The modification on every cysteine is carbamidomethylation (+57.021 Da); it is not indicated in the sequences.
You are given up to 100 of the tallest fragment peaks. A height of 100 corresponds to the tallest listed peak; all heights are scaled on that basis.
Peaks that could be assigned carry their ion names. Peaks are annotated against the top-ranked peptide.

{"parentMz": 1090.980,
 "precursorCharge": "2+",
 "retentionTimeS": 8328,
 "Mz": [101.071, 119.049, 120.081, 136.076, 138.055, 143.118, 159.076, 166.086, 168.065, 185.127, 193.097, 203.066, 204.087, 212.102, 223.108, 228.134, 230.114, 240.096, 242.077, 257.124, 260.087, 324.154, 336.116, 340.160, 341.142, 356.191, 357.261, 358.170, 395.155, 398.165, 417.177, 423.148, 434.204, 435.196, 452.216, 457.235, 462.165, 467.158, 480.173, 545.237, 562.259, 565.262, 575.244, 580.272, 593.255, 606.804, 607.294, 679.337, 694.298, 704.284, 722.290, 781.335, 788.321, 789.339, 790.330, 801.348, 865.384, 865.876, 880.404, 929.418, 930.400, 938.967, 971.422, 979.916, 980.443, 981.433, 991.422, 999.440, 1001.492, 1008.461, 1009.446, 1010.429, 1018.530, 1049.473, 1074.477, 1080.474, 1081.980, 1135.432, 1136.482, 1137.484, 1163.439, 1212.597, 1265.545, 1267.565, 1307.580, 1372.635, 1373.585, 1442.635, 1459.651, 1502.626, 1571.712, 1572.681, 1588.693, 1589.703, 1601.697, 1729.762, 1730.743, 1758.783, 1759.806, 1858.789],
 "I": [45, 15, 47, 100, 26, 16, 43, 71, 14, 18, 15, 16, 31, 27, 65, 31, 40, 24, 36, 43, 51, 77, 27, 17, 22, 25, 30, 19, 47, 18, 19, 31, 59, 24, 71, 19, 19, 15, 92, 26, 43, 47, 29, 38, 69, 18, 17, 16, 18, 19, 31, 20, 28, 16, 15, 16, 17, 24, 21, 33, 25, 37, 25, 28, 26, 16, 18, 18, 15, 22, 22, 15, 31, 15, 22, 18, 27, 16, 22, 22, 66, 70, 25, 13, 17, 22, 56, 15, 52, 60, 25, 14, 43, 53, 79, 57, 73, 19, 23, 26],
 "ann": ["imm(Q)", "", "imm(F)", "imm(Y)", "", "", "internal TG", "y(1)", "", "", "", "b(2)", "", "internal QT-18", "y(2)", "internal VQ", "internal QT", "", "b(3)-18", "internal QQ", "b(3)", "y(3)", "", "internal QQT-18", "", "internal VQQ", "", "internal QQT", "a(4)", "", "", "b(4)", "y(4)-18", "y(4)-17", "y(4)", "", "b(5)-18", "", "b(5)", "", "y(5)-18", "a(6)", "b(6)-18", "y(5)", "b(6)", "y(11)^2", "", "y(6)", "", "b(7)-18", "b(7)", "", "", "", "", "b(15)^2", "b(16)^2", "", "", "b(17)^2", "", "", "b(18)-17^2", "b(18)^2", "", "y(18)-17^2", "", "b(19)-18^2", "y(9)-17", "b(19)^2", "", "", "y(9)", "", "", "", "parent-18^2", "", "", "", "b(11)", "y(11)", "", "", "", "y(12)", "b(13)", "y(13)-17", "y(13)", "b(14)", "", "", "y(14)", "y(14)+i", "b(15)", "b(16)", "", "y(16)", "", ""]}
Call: DSGYGIESCGHPIEVQQTGF [secure]
Calculated monoisotopic mass: 2179.9480 Da; Intensity explained: 70%; Cleavages seen: 16 of 19; Protein: Desmoglein-3 (DSG3, P32926); Protein positions: 876-895; Taxon: Homo sapiens; Observed mass: 2179.945 Da

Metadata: This sample is of Homo sapiens origin. The sample: material: breast tumour tissue (FFPE) spiked with super-SILAC mix. Note that fragmentation was by HCD.